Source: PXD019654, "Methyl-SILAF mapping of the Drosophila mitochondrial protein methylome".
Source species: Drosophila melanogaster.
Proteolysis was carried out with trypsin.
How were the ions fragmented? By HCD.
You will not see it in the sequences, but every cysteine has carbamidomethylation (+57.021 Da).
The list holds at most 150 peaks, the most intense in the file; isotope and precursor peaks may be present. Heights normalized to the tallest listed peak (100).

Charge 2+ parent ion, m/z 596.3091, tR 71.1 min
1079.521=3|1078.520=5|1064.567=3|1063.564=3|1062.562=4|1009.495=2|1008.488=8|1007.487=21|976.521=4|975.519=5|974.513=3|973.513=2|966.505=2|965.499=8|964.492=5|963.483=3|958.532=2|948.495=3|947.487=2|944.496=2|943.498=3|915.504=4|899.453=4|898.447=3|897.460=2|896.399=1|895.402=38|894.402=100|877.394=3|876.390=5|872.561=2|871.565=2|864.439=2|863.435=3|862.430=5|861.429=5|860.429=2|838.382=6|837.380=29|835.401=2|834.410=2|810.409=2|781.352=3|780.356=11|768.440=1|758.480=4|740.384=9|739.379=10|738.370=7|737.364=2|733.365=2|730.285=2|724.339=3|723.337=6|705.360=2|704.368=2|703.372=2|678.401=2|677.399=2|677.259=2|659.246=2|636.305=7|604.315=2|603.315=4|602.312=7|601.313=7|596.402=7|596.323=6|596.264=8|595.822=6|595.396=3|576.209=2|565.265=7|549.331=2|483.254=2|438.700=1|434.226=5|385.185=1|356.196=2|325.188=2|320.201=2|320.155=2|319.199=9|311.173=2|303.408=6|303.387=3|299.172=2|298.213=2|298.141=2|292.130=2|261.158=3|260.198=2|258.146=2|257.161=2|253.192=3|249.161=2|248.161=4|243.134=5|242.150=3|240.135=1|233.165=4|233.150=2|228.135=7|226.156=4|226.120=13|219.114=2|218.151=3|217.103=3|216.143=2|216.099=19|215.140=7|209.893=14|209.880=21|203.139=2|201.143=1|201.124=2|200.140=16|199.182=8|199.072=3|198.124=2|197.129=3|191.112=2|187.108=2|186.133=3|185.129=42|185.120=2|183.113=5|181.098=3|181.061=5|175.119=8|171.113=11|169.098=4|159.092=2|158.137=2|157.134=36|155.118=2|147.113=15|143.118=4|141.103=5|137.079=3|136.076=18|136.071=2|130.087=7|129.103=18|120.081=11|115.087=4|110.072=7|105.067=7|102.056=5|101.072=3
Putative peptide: LAIGGGSAMDTAK 99%
Modified residues: none
Molecular formula: C49H86N14O18S
Monoisotopic mass: 1190.5965 Da
Precursor error: +6.0 ppm
Explained intensity: 52%
Bond coverage: 12 of 12
Cleavage: one end was not made by the enzyme
Residues whose order the peaks leave open: none
Interpreted peaks: y10 894.402 | b2 185.129 | y10 M+1 895.402 | a2 157.134 | y9 837.380 | y11 1007.487 | internal GSA 216.099 | y1-H2O 129.103 | y2-H2O 200.140 | y1 147.113 | internal IG 171.113 | y8 780.356 | y3 319.199 | y11 M+1 1008.488 | y6 636.305 | y5 565.265 | internal IGG 228.135 | y1-NH3 130.087 | y9 M+1 838.382 | y7 723.337 | y12 1078.520 | y4 434.226 | y10-H2O 876.390 | internal IG-CO 143.118 | internal AIG 242.150 | y12 M+1 1079.521 | y10-H2O M+1 877.394 | internal GSA M+1 217.103 | b2 M+1 186.133 | y7 M+1 724.339 | y2 218.151 | a2 M+1 158.137 | b3 298.213 | y2-NH3 201.124 | y11 M+2 1009.495 | internal AIGG 299.172 | y3 M+1 320.201 | y2-H2O M+1 201.143 | y10-H2O++ 438.700 | y10 M+2 896.399